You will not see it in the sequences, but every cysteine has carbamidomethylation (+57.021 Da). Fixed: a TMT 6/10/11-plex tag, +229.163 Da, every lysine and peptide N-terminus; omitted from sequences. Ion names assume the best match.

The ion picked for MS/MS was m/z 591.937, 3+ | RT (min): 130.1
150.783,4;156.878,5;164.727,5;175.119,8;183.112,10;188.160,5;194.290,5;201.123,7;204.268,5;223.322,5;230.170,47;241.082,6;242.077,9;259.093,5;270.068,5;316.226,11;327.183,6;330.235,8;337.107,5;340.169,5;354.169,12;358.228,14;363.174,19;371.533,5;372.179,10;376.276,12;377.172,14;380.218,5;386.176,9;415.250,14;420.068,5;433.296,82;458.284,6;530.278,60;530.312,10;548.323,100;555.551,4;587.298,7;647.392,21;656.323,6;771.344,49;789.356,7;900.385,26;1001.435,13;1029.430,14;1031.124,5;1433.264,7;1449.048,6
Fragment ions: 548.32 (y(3)) | 433.30 (y(2)) | 530.28 (b(4)) | 771.34 (b(7)-H3PO4) | 230.17 (whole tag) | 900.39 (b(8)-H3PO4) | 647.39 (y(4)) | 415.25 (b(3)) | 1029.43 (b(9)-H3PO4) | 358.23 (b(2)) | 376.28 (y(1)) | 530.31 (y(3)-H2O) | 330.24 (a(2)) | 587.30 (b(5)) | 241.08 (int EE-H2O) | 656.32 (b(6)-H3PO4) | 259.09 (int EE)
Putative IDs:
* GAGDGS[+79.9663]DEEVDGK [99%]
Chemical formula: C63[13C]8H115N16[15N]2O32P
Theoretical neutral mass: 1772.7871 Da
Matched intensity: 68%
Species: Homo sapiens
Residues the ladder does not order: G1-A2, S6-E9

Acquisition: Taxonomy: Homo sapiens. Conditions of this sample: strain: KKU-100; material: biliary tract cancer cells; extract: IMAC phosphopeptide enrichment. Digestion protease: trypsin. Measured on Q Exactive.